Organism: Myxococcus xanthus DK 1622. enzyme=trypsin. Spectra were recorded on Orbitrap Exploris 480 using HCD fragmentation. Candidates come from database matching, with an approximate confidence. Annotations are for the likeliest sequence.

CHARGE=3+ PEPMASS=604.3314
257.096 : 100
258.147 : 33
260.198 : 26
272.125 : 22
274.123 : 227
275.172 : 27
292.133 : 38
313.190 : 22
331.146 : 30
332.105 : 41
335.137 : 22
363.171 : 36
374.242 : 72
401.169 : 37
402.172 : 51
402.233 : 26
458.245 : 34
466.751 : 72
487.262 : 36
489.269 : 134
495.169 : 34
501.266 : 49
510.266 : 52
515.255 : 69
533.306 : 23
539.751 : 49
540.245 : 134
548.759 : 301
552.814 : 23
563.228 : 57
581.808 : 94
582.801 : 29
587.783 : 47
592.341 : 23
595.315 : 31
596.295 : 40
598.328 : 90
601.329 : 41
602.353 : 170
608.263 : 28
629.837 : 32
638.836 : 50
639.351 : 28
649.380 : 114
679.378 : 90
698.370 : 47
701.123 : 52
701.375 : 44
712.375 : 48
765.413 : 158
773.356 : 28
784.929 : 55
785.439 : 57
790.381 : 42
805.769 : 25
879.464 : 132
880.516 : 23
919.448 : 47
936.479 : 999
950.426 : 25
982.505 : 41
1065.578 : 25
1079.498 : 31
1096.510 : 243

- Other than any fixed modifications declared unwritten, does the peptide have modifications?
  No, none to report.

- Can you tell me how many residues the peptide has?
  Peptide length = 16 residues.

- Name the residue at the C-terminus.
  Residue: lysine (K).

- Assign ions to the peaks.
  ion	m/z
y2-NH3	258.147
y2	275.172
b7(2+)	402.233
b8-NH3(2+)	458.245
b8(2+)	466.751
b9-H2O(2+)	501.266
b9(2+)	510.266
y11(2+)	581.808
y5	592.341
precursor-H2O(3+)	598.328
b11-H2O(2+)	601.329
b12-H2O(2+)	629.837
b12(2+)	638.836
b5	649.380
y6	679.378
b13(2+)	712.375
y14(2+)	784.929
b7-H2O	785.439

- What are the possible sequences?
  EIIRHPGESISGFIQK
Probability: 99%
Runners-up: none found
Probably mixed in: LC[Carbamidomethyl]GNYIDNIK (2+), giving y2 260.198, b2 274.123, b3 331.146, y3 374.242, y4 489.269, y5 602.353, y6 765.413, y8 936.479, y9 1096.510